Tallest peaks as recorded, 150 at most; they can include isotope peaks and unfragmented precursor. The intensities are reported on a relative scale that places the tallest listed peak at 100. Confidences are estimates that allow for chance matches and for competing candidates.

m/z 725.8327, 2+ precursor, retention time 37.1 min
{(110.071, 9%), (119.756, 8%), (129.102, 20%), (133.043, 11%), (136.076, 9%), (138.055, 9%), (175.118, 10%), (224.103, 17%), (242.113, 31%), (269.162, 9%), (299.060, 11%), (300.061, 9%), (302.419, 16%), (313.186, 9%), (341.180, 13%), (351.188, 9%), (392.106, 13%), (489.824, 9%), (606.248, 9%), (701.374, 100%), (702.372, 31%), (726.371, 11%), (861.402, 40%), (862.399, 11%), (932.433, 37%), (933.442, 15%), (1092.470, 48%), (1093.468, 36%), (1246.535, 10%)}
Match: GTTVC[Carbamidomethyl]AC[Carbamidomethyl]PPGFAGR (confidence 0.90)
Molecular formula: C60H95N19O19S2
Precursor error: +1.1 ppm
Matched intensity: 71%
Backbone bonds with an ion: 5 of 13
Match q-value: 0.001
Organism: Homo sapiens
Measured neutral mass: 1449.651 Da
Cleavage: one end was not made by the enzyme
Ion assignments: 133.04 imm C(cam), 175.12 y1, 242.11 b3-H2O, 341.18 b4-H2O, 351.19 y7²⁺, 392.11 int. C[Carbamidomethyl]AC[Carbamidomethyl], 701.37 y7, 702.37 y7 iso1, 861.40 y8, 862.40 y8 iso1, 932.43 y9, 933.44 y9 iso1, 1092.47 y10, 1093.47 y10 iso1

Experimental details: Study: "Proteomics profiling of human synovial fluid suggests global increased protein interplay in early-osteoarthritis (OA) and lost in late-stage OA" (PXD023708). Sample: Homo sapiens. The sample: material: synovial fluid; clinical group: knee osteoarthritis. Digestion: trypsin. The spectra come from Q Exactive HF-X, and fragmentation was by HCD.